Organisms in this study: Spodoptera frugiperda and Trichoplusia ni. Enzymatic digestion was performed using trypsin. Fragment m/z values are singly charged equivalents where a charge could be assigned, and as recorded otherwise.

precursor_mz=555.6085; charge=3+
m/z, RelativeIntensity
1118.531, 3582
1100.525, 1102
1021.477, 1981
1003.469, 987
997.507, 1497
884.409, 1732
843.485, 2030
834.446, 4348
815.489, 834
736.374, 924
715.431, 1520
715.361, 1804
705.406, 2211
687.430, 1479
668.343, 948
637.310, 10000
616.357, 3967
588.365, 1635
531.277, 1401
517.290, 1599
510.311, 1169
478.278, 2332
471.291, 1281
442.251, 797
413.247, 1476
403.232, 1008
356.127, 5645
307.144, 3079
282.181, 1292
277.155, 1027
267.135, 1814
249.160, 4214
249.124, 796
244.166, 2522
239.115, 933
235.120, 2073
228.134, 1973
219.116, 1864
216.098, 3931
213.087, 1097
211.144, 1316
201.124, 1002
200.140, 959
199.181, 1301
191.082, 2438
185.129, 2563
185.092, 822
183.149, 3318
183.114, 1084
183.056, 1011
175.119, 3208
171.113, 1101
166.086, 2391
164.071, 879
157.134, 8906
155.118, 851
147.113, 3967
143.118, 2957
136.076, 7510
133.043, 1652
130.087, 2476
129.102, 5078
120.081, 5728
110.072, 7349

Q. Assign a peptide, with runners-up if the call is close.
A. ALTNFPHTDFTLC[Carbamidomethyl]K 0.99

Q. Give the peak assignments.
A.
147.113: y(1)
307.144: y(2)
668.343: y(5)
1021.477: y(8)
1118.531: y(9)
185.129: b(2)
129.102: y(1)-H2O
130.087: y(1)-NH3
1003.469: y(8)-H2O
1100.525: y(9)-H2O
157.134: a(2)
110.072: imm. H
120.081: imm. F
133.043: imm. C(cam)